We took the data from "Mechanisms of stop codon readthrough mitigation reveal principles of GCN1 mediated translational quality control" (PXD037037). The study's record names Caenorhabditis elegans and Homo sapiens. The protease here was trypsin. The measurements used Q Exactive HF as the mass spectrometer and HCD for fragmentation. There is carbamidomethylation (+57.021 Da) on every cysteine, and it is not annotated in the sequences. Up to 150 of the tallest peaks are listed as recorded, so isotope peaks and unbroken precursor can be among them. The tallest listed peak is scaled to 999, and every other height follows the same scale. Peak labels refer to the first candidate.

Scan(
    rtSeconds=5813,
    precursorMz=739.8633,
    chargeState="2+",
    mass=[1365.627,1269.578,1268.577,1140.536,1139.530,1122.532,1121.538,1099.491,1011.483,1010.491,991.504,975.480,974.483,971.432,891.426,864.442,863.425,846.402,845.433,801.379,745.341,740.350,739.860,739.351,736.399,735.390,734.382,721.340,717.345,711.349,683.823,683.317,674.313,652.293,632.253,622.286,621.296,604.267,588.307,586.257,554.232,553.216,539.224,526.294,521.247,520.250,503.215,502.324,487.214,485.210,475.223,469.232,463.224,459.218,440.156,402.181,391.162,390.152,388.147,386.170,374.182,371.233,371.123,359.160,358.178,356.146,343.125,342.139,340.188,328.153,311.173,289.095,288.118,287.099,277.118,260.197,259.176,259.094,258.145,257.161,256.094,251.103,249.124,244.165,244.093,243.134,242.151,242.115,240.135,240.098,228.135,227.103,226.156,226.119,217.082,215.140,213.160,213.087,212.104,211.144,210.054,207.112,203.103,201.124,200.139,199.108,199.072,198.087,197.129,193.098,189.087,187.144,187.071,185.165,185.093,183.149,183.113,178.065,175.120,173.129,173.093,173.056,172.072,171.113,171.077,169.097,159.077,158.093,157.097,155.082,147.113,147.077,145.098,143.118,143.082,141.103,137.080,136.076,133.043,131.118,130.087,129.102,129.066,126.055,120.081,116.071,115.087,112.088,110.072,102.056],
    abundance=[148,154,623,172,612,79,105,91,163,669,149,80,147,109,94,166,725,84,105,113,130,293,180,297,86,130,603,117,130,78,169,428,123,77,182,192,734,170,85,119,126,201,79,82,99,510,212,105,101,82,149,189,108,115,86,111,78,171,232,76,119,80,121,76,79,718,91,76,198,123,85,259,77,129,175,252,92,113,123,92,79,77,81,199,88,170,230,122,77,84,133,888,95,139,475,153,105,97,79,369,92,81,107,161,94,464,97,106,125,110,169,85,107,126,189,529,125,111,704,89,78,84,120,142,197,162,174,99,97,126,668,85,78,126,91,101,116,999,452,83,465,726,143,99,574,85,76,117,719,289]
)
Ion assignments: y1 175.120, y4 463.224, y5 520.250, y6 621.296, y7 734.382, y8 863.425, y9 1010.491, y10 1139.530, y11 1268.577, y12 1365.627, y12++ 683.317, b2 211.144, b3 340.188, b4 469.232, b6 745.341, y1-NH3 158.093, y3-H2O 358.178, y5-NH3 503.215, y6-NH3 604.267, y7-NH3 717.345, y8-NH3 846.402, y10-H2O 1121.538, y12-H2O++ 674.313, a2 183.149, precursor++ 739.860, internal-PEE 356.146, internal-PEEFE 632.253, imm(E) 102.056, imm(R-NH3) 112.088, imm(F) 120.081, y12++ isotope 683.823, y7 isotope 735.390, y7 2nd isotope 736.399, y10-H2O isotope 1122.532, y10 isotope 1140.536, y11 isotope 1269.578
Proposed peptide: LPEEFELTGSSNR
Reliability: very high, 99%
Runners-up: none close
Modifications: none
Formula: C63H99N17O24
Calculated monoisotopic mass: 1477.7049 Da
Explained intensity: 37%
Backbone bonds with an ion: 10 of 12
Protein: Cnd1 domain-containing protein (evl-14, G5EC05)
Protein's organism: Caenorhabditis elegans
Measured neutral mass: 1477.712 Da
Residues the ladder does not order: S10-N12